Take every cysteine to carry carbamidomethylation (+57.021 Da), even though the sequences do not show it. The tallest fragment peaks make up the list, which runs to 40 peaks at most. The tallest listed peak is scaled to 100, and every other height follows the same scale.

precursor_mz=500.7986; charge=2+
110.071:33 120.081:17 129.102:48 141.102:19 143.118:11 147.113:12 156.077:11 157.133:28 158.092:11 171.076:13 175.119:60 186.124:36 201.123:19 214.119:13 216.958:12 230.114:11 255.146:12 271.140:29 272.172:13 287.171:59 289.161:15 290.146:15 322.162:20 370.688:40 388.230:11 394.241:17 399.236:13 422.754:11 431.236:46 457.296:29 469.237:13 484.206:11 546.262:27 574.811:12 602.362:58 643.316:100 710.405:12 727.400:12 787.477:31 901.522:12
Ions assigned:
175.12 y1
287.17 int. GKT
602.36 y5
186.12 a2
787.48 y7
271.14 b3
394.24 y7²⁺
289.16 y2
399.24 b4
214.12 b2
158.09 y1-NH3
388.23 y3
Possible identities:
1. NVGKTLVNR	high
PTMs: none
Elemental formula: C42H77N15O13
Error: +0.1 ppm
Intensity explained: 36%
Bond coverage: 6 of 8
From protein: Small ribosomal subunit protein eS1 (RPS1, A0A0F7SNW6)
Residues whose order the peaks leave open: N1-V2, T5-L6

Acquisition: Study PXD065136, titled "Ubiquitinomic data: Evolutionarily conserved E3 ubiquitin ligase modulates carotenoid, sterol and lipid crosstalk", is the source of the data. The sample analysed here came from Phaffia rhodozyma. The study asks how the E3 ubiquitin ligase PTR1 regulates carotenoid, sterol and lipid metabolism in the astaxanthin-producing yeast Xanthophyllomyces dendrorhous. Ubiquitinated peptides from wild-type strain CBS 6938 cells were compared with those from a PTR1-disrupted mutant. The sample: strain: CBS 6938; material: cells; time: 12 h culture; extract: K-ε-GG ubiquitin remnant peptide enrichment. Digestion enzyme: trypsin. The peptide ions were fragmented by HCD; the mass spectrometer was Q Exactive HF-X.